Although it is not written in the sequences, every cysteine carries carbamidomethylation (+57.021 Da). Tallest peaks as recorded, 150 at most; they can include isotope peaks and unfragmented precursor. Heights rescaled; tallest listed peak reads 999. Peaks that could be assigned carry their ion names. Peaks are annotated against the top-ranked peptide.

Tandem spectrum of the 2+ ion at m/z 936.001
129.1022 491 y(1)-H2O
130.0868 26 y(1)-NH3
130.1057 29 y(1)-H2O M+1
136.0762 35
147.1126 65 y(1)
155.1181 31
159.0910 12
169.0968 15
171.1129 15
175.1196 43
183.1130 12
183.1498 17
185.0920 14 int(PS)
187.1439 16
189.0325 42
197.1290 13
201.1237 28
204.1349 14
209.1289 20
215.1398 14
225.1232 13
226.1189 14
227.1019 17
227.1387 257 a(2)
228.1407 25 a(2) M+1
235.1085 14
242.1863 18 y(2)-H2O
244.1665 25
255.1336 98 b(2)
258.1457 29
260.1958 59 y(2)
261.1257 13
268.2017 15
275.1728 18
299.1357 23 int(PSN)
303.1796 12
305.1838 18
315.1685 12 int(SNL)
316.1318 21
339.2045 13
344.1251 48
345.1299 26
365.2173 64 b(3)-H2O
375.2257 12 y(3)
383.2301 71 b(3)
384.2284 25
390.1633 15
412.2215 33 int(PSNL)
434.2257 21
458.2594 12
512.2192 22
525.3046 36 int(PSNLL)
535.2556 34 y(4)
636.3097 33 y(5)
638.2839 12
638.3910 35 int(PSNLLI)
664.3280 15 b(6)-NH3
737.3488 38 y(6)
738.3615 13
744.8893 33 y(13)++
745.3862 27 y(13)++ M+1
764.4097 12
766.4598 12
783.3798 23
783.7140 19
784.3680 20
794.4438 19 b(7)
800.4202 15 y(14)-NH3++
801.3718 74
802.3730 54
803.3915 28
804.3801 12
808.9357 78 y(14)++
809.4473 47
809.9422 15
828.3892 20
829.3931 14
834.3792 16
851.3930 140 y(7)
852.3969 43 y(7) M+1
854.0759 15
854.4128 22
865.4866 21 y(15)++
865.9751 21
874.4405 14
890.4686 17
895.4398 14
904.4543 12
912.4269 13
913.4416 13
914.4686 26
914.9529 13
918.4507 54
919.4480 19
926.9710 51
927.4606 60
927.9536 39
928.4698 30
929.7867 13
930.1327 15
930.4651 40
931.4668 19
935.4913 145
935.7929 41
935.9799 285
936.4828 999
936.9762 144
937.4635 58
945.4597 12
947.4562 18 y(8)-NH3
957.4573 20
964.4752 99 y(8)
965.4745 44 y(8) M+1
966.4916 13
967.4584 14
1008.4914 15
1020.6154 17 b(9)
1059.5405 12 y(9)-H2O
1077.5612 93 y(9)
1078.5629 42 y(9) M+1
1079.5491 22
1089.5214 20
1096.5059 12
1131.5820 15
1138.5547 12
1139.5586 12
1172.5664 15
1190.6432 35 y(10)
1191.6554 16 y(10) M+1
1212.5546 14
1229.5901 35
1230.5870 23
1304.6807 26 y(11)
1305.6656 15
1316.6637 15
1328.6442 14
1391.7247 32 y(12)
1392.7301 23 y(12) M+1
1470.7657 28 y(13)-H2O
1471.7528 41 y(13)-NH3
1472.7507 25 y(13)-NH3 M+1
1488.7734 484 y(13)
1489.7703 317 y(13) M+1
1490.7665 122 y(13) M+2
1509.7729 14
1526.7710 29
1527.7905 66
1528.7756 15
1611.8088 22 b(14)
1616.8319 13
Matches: {"[Delta:H(2)C(2)]-DLKPSNLLINTTCDLK": "medium", "[Delta:H(2)C(2)]-DLKPSNLLLNTTCDLK": "very low"}
The I/L forms fit the peaks equally well.
Observed mass: 1869.987 Da

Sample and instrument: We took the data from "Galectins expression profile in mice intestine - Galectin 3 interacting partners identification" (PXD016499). The sample derives from Mus musculus. Conditions of this sample: strain: C57BL/6; material: jejunum enterocytes. Proteins were proteolysed with trypsin. Fragmentation | HCD.